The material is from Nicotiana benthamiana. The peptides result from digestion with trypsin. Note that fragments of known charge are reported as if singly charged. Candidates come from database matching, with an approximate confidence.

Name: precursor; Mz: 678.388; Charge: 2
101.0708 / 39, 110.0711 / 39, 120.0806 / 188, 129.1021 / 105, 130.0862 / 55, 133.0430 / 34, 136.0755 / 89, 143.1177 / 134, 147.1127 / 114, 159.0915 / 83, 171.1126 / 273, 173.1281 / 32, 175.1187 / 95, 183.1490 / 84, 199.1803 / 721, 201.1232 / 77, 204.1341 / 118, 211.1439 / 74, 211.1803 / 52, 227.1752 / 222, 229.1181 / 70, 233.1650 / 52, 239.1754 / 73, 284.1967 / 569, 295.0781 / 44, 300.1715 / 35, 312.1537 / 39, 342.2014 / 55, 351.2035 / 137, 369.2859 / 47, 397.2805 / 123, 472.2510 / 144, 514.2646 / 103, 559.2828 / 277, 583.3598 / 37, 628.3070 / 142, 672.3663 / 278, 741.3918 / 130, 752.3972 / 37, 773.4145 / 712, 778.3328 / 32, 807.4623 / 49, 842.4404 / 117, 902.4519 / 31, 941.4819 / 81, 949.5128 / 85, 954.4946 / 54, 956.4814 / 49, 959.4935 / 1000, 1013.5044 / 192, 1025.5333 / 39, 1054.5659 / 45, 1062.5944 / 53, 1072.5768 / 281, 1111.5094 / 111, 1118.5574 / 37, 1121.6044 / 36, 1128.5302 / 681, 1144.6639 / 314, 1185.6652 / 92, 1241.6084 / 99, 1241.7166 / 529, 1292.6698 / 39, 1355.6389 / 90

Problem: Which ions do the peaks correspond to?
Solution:
ion	m/z
y(1)	175.1187
y(4)	472.2510
y(5)	559.2828
y(6)	672.3663
y(7)	773.4145
y(8)	959.4935
y(9)	1072.5768
y(10)	1185.6652
b(2)	171.1126
b(3)	284.1967
b(4)	397.2805
b(5)	583.3598
y(8)-H2O	941.4819
y(9)-H2O	1054.5659
a(2)	143.1177
a(4)	369.2859
LS-CO internal	173.1281
LL-CO internal	199.1803
LS internal	201.1232
LL internal	227.1752
LW internal	300.1715
imm W	159.0915

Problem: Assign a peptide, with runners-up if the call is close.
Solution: AVLLWTLSPAER - near certain, 99%

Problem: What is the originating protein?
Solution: Annexin (LOC104238394, A0A1U7XN46, Nicotiana sylvestris), residues 76 to 87 (shared; other genes: 2).

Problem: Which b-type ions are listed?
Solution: b2, b3, b4 and b5.